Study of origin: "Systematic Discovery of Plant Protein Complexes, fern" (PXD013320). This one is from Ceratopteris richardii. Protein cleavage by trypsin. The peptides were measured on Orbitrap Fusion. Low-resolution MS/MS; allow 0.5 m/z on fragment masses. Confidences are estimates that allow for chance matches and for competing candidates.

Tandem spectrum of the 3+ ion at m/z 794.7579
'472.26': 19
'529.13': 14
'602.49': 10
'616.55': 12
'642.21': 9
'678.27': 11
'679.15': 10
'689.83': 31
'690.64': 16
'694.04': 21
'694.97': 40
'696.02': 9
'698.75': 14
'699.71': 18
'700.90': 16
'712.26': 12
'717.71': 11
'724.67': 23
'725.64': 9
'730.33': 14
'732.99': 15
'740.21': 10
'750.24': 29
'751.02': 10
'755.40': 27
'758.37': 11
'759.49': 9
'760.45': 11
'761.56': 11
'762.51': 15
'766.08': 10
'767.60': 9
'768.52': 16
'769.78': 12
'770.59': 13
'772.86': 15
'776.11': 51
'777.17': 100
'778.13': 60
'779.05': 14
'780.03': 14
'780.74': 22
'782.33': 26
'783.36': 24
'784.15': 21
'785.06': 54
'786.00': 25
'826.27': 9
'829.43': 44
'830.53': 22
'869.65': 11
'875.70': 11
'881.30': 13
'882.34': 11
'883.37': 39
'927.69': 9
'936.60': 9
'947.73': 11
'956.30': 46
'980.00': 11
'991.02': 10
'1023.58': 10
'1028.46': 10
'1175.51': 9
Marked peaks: 472.26 y4+ | 829.43 y7+ +PIF | 927.69 y17++ | 529.13 b4+ | 642.21 b5+ +I | 755.40 b6+ +I | 883.37 b7+ +K | 777.17 b14++ | 826.27 b15++ +P | 956.30 b17++ +IF | 830.53 y7+ isotope
Best candidate: RWADIIKPGSVNTDPIFPNNK, 0.90
PTMs: none
Molecular formula: C108H168N30O31
Calculated monoisotopic mass: 2381.2492 Da
Intensity explained: 27%
Bond coverage: 7 of 20
Neutral mass: 2381.252 Da